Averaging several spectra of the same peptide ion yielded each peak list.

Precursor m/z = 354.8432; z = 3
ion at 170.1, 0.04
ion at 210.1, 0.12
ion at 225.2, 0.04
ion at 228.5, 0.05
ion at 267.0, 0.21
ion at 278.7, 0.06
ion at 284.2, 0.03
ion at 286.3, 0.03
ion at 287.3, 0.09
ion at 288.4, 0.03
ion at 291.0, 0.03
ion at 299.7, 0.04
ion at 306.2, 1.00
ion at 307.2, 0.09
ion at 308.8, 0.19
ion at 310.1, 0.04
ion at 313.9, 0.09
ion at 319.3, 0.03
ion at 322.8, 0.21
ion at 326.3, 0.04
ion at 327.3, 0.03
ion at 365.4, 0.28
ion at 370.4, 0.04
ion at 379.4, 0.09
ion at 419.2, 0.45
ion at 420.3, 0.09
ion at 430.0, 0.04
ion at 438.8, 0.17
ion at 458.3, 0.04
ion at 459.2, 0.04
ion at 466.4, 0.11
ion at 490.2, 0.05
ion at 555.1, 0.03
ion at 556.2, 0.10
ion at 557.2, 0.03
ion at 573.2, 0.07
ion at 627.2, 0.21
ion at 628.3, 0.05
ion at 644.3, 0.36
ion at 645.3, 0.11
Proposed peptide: WRDDAIMR
ID confidence: 99%
Alternatives: none found
Modifications: none
Calculated mass: 1061.5076 Da
Matched intensity: 67%
Cleavages seen: 5 of 7
Protein's organism: Escherichia coli
Stretches of unproven order: R2-D3, M7-R8
Peak assignments: [(210.1, "y3(2+)"), (287.3, "b4(2+)"), (306.2, "y2"), (322.8, "b5(2+)"), (379.4, "b6(2+)"), (419.2, "y3"), (420.3, "y3 isotope"), (438.8, "y7(2+)"), (458.3, "b3"), (490.2, "y4"), (556.2, "b4-NH3"), (557.2, "b4-NH3 isotope"), (573.2, "b4"), (627.2, "b5-NH3"), (628.3, "b5-NH3 isotope"), (644.3, "b5"), (645.3, "b5 isotope")]

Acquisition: The origin of the sample is Escherichia coli. Fragmentation was carried out by CID. Low-resolution MS/MS; allow 0.5 m/z on fragment masses.